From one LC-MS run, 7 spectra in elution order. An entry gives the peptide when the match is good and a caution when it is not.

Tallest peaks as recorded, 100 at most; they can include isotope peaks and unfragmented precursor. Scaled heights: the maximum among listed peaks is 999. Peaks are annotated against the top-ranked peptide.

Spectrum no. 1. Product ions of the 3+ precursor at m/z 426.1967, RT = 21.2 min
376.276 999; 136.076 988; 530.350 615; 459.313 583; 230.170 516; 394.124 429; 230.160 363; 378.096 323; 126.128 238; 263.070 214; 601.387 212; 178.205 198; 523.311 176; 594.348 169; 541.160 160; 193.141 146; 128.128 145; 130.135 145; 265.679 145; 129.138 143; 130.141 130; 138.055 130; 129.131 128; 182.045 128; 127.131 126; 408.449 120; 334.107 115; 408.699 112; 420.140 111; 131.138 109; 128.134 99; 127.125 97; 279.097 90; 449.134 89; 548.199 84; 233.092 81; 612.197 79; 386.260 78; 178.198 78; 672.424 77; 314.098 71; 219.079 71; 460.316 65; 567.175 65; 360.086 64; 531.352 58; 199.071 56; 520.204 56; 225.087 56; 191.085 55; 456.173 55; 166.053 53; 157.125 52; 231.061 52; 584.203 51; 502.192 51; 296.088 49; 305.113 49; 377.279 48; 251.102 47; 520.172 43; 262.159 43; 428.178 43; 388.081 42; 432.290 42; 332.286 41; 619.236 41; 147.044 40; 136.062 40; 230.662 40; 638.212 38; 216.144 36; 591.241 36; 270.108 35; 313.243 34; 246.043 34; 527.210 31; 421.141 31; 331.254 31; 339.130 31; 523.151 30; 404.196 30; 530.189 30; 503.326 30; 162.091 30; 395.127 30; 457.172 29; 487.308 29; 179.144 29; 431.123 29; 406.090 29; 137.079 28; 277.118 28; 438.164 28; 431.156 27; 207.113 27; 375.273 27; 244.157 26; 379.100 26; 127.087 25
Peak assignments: y1 +K[TMT6plex] at 376.276 | y2 +M[Oxidation] at 523.311 | y2++ at 262.159 | y3 +A at 594.348 | b2 +YD at 279.097 | b3 +D at 394.124 | y2-CH4SO at 459.313 | y2-CH4SO++ at 230.160 | y3-CH4SO at 530.350 | a2 at 251.102 | imm(Y) at 136.076 | intact tag at 230.170 | reporter at 126.128 | reporter at 127.125 | reporter at 127.131 | reporter at 128.128 | reporter at 128.134 | reporter at 129.131 | reporter at 129.138 | reporter at 130.135 | reporter at 130.141 | reporter at 131.138 | imm(Y) iso1 at 137.079 | y2-CH4SO++ iso1 at 230.662 | y1 iso1 at 377.279 | b3 iso1 at 395.127 | y2-CH4SO iso1 at 460.316 | y3-CH4SO iso1 at 531.352
Shortlist: {"YDDMASAM[Oxidation]K[TMT6plex]": "more likely than not, 70%", "YDDM[Oxidation]ASAMK[TMT6plex]": "less likely, 25%"}

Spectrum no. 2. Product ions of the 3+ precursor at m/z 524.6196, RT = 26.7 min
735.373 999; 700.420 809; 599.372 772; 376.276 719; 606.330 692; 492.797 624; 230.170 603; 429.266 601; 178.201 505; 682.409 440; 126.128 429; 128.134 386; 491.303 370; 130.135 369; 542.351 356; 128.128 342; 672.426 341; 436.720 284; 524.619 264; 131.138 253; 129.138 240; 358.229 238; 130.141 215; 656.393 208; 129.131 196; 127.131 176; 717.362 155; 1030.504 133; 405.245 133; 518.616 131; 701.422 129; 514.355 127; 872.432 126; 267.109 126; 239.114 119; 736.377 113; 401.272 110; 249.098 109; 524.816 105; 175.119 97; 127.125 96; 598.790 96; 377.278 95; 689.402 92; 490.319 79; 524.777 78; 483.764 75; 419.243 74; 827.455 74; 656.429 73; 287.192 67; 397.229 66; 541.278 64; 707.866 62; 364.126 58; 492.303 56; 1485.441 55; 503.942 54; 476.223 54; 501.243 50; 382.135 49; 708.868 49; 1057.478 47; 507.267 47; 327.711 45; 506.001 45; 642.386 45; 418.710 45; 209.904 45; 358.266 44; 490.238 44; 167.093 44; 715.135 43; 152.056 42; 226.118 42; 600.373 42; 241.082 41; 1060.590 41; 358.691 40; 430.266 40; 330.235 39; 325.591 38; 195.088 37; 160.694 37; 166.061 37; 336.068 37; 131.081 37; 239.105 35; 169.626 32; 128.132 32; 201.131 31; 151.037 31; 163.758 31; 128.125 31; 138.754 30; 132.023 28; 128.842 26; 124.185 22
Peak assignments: y1 +K[TMT6plex] at 376.276 | y2 +D at 491.303 | y3 +D at 606.330 | y4 +E at 735.373 | y5 +H at 872.432 | y5++ at 436.720 | y7 +GT at 1030.504 | b1 +[TMT6plex]-G at 287.192 | b2 +A at 358.229 | b3 +A at 429.266 | b4 +I at 542.351 | b5 +G at 599.372 | b6 +T at 700.420 | b7++ +H at 419.243 | b8++ +E at 483.764 | b9++ +D at 541.278 | b10++ +D at 598.790 | y1-H2O at 358.266 | y4-H2O at 717.362 | b6-H2O at 682.409 | a2 at 330.235 | a3 at 401.272 | a4 at 514.355 | a6 at 672.426 | parent-H2O+++ at 518.616 | parent+++ at 524.619 | internal-TH at 239.114 | internal-HE-H2O at 249.098 | internal-HE at 267.109 | internal-HED-H2O at 364.126 | internal-HED at 382.135 | intact tag at 230.170 | reporter at 126.128 | reporter at 127.125 | reporter at 127.131 | reporter at 128.125 | reporter at 128.128 | reporter at 128.132 | reporter at 128.134 | reporter at 129.131 | reporter at 129.138 | reporter at 130.135 | reporter at 130.141 | reporter at 131.138 | y1 iso1 at 377.278 | b3 iso1 at 430.266 | y2 iso1 at 492.303 | b5 iso1 at 600.373 | b6 iso1 at 701.422 | y4 iso1 at 736.377
Shortlist: {"[TMT6plex]-GAAIGTHEDDK[TMT6plex]": "almost certain, 99%"}

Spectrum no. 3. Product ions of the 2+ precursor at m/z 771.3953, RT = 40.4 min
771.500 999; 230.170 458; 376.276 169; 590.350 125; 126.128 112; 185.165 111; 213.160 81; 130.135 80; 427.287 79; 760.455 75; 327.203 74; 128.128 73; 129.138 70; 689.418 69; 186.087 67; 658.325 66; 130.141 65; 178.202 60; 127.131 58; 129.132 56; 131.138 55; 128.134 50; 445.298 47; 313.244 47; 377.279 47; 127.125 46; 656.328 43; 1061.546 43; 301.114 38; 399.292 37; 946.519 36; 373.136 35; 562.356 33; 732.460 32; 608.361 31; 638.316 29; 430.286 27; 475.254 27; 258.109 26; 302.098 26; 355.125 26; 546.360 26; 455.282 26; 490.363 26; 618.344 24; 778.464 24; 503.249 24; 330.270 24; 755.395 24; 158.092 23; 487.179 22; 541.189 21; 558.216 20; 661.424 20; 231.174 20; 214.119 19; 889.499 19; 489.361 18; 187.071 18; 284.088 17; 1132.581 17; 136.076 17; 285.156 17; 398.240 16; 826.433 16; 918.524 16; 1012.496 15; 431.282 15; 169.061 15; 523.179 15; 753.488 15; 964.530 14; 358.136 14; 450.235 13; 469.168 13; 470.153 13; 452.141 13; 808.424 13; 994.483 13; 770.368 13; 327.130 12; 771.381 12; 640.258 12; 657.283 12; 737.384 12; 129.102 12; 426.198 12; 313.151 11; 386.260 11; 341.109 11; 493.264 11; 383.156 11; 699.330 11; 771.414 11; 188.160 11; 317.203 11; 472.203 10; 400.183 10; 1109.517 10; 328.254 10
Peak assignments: nothing assigned
Shortlist: unidentified

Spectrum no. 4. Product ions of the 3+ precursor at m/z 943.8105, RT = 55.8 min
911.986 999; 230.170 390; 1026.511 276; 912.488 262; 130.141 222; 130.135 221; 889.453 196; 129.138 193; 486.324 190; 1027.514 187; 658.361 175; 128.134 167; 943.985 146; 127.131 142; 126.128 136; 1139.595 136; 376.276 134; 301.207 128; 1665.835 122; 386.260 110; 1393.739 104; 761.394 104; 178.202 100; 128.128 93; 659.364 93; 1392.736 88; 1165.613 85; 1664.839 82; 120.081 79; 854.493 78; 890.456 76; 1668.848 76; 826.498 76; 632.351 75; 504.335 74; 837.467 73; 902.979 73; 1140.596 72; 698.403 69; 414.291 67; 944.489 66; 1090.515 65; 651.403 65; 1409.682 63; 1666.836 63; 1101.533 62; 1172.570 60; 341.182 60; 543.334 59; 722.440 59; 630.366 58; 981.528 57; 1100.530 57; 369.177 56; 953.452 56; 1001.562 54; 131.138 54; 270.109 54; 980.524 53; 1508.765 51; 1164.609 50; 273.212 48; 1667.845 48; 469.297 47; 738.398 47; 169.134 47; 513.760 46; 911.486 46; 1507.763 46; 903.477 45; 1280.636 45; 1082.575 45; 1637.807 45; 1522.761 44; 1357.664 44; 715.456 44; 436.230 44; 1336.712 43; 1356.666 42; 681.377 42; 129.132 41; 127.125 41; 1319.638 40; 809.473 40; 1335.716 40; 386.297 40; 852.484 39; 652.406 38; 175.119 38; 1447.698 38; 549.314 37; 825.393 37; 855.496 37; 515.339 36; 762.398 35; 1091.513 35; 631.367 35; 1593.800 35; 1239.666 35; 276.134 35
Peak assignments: y1 +R at 175.119 | y4 +GGF at 436.230 | y5 +I at 549.314 | y7 +EM[Oxidation] at 825.393 | y8 +Q at 953.452 | y9 +H at 1090.515 | b2 +QK[TMT6plex] at 486.324 | b4 +PD at 698.403 | b6 +GV at 854.493 | b7 +F at 1001.562 | y6-CH4SO at 632.351 | y7-CH4SO at 761.394 | y8-CH4SO at 889.453 | y9-CH4SO at 1026.511 | y10-CH4SO at 1139.595 | y12-CH4SO at 1335.716 | y13-CH4SO at 1392.736 | y14-CH4SO at 1507.763 | b2-NH3 at 469.297 | b4-NH3 at 681.377 | b5-NH3 at 738.398 | b6-NH3 at 837.467 | b10-NH3 at 1356.666 | b22-NH3++ at 1319.638 | a6 at 826.498 | imm(F) at 120.081 | intact tag at 230.170 | reporter at 126.128 | reporter at 127.125 | reporter at 127.131 | reporter at 128.128 | reporter at 128.134 | reporter at 129.132 | reporter at 129.138 | reporter at 130.135 | reporter at 130.141 | reporter at 131.138 | y7-CH4SO iso1 at 762.398 | b6 iso1 at 855.496 | y8-CH4SO iso1 at 890.456 | y9-CH4SO iso1 at 1027.514 | y9 iso1 at 1091.513 | y10-CH4SO iso1 at 1140.596 | y12-CH4SO iso1 at 1336.712 | b10-NH3 iso1 at 1357.664 | y13-CH4SO iso1 at 1393.739 | y14-CH4SO iso1 at 1508.765
Shortlist: {"QK[TMT6plex]PDGVFQEDGPVIHQEM[Oxidation]IGGFR": "almost certain, 99%"}

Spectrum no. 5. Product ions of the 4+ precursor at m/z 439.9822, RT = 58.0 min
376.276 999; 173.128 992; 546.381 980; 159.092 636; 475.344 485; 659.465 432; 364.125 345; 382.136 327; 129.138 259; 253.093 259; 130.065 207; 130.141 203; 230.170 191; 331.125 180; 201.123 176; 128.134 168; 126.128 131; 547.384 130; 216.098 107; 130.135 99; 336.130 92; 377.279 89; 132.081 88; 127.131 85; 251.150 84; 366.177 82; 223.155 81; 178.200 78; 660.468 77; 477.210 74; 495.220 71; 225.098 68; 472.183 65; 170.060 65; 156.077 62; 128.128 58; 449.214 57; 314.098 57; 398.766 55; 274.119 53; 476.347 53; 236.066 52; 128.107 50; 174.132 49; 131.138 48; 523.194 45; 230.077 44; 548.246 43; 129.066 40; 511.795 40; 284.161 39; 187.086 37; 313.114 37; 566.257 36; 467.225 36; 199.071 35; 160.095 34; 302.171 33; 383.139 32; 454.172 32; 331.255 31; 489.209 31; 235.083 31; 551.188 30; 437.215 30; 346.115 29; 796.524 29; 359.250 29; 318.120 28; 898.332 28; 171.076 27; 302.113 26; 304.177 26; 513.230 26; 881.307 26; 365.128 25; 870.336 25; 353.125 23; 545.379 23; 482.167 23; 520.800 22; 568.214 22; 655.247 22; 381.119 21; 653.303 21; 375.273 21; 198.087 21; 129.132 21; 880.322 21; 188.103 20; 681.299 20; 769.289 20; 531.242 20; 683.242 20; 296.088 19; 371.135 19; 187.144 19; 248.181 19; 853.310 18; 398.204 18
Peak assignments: y1 +K[TMT6plex] at 376.276 | y2 +V at 475.344 | y3 +A at 546.381 | y4 +L at 659.465 | y5 +H at 796.524 | y5++ at 398.766 | y7++ +ED at 520.800 | b2 +SL at 201.123 | b3 +T at 302.171 | b5 +ND at 531.242 | y1-NH3 at 359.250 | y7-H2O++ at 511.795 | b3-H2O at 284.161 | b4-H2O at 398.204 | b5-H2O at 513.230 | a2 at 173.128 | internal-TN-CO at 188.103 | internal-TN-H2O at 198.087 | internal-TN at 216.098 | internal-HL-CO at 223.155 | internal-DH-CO at 225.098 | internal-ND at 230.077 | internal-HL at 251.150 | internal-DH at 253.093 | internal-DW-CO at 274.119 | internal-DW at 302.113 | internal-TND-H2O at 313.114 | internal-TND at 331.125 | internal-EDH-H2O at 364.125 | internal-DHL at 366.177 | internal-EDH at 382.136 | internal-DHLA at 437.215 | internal-EDHL at 495.220 | internal-WEDH at 568.214 | imm(W) at 159.092 | intact tag at 230.170 | reporter at 126.128 | reporter at 127.131 | reporter at 128.128 | reporter at 128.134 | reporter at 129.132 | reporter at 129.138 | reporter at 130.135 | reporter at 130.141 | reporter at 131.138 | imm(W) iso1 at 160.095 | a2 iso1 at 174.132 | internal-EDH-H2O iso1 at 365.128 | y1 iso1 at 377.279 | internal-EDH iso1 at 383.139 | y2 iso1 at 476.347 | y3 iso1 at 547.384 | y4 iso1 at 660.468
Shortlist: {"SLTNDWEDHLAVK[TMT6plex]": "almost certain, 99%"}

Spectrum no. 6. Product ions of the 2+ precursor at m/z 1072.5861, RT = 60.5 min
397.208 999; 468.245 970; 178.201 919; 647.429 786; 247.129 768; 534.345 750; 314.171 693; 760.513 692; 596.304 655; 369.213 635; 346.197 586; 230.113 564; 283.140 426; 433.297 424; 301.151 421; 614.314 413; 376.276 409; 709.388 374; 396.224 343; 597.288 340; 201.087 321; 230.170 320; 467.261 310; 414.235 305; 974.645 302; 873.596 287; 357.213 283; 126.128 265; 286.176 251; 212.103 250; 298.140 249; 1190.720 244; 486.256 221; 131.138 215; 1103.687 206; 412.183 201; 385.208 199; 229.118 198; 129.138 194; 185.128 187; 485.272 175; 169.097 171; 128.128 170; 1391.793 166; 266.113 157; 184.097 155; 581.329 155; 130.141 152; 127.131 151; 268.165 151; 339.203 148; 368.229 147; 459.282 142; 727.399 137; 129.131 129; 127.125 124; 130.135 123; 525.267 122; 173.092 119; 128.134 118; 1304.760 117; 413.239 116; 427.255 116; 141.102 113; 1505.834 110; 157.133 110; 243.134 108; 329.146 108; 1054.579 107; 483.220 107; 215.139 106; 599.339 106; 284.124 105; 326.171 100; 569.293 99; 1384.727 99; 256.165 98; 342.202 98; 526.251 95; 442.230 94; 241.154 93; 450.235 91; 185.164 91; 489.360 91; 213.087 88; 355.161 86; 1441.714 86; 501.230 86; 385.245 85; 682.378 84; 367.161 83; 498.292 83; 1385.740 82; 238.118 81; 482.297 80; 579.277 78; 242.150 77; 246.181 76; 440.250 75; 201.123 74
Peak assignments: y1 +K[TMT6plex] at 376.276 | y2 +G at 433.297 | y3 +T at 534.345 | y4 +I at 647.429 | y5 +I at 760.513 | y6 +I at 873.596 | y7 +T at 974.645 | y8 +E at 1103.687 | y9 +S at 1190.720 | y10 +N at 1304.760 | y11 +S at 1391.793 | y12 +N at 1505.834 | b2 +ID at 229.118 | b3 +L at 342.202 | a2 at 201.123 | internal-PAE at 298.140 | internal-DLP at 326.171 | internal-IITG at 385.245 | internal-DLPA at 397.208 | internal-PAEN at 412.183 | intact tag at 230.170 | reporter at 126.128 | reporter at 127.125 | reporter at 127.131 | reporter at 128.128 | reporter at 128.134 | reporter at 129.131 | reporter at 129.138 | reporter at 130.135 | reporter at 130.141 | reporter at 131.138
Shortlist: {"IDLPAENSNSETIIITGK[TMT6plex]": "almost certain, 99%"}

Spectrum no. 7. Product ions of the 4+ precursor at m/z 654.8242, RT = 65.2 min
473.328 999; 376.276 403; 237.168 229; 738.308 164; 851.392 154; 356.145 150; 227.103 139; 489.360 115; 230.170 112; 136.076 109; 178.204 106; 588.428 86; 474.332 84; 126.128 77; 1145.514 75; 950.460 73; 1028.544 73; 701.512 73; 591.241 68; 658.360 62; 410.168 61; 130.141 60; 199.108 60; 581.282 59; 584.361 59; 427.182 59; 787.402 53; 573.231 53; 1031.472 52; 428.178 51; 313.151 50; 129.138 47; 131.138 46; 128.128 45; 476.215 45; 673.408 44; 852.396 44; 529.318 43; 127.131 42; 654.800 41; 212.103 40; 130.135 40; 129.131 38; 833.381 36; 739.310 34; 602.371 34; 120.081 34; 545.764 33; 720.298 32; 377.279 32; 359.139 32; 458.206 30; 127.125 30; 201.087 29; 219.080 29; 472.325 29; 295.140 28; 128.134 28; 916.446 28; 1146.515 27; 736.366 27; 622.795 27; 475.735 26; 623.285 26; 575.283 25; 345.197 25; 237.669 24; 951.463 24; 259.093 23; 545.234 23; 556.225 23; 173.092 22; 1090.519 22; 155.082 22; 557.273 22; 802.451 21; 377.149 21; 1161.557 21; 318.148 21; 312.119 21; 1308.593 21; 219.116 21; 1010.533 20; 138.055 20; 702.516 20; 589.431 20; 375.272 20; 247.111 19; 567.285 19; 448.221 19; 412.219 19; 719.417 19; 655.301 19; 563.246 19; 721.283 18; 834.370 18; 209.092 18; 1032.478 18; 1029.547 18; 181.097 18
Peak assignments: y1 +K[TMT6plex] at 376.276 | y2 +P at 473.328 | y2++ at 237.168 | y3 +E at 602.371 | y4 +A at 673.408 | y5 +E at 802.451 | y7 +PE at 1028.544 | b4 at 428.178 | b5 +Y at 591.241 | b6 +F at 738.308 | b7 +I at 851.392 | b8 +V at 950.460 | y3-H2O at 584.361 | y7-H2O at 1010.533 | b4-H2O at 410.168 | b5-H2O at 573.231 | b6-H2O at 720.298 | b6-NH3 at 721.283 | b7-H2O at 833.381 | b7-NH3 at 834.370 | b10-H2O at 1090.519 | b11-H2O at 1161.557 | b12-H2O at 1308.593 | a5 at 563.246 | internal-TA-H2O at 155.082 | internal-TA at 173.092 | internal-PE-CO at 199.108 | internal-EA at 201.087 | internal-PE-H2O at 209.092 | internal-PN at 212.103 | internal-AM[Oxidation] at 219.080 | internal-M[Oxidation]V-CO at 219.116 | internal-PE at 227.103 | internal-M[Oxidation]V at 247.111 | internal-EE at 259.093 | internal-PNT-H2O at 295.140 | internal-PNT at 313.151 | internal-AM[Oxidation]V at 318.148 | internal-PEE at 356.145 | internal-GTAM[Oxidation] at 377.149 | internal-PEEA at 427.182 | internal-PNTY at 476.215 | internal-PEEAE at 556.225 | internal-PNTYF at 623.285 | internal-PNTYFI at 736.366 | imm(F) at 120.081 | imm(Y) at 136.076 | intact tag at 230.170 | reporter at 126.128 | reporter at 127.125 | reporter at 127.131 | reporter at 128.128 | reporter at 128.134 | reporter at 129.131 | reporter at 129.138 | reporter at 130.135 | reporter at 130.141 | reporter at 131.138 | y2++ iso1 at 237.669 | y1 iso1 at 377.279 | y2 iso1 at 474.332 | b6 iso1 at 739.310 | b7 iso1 at 852.396 | b8 iso1 at 951.463 | y7 iso1 at 1029.547
Shortlist: {"DPNTYFIVGTAM[Oxidation]VYPEEAEPK[TMT6plex]": "almost certain, 99%"}

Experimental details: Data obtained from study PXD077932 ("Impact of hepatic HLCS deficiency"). Sample species: Mus musculus. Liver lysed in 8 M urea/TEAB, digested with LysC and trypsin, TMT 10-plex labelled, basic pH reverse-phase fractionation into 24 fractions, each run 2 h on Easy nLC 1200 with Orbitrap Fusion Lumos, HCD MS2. Proteins were proteolysed with trypsin. The instrument was Orbitrap Fusion Lumos, and the fragmentation method was HCD.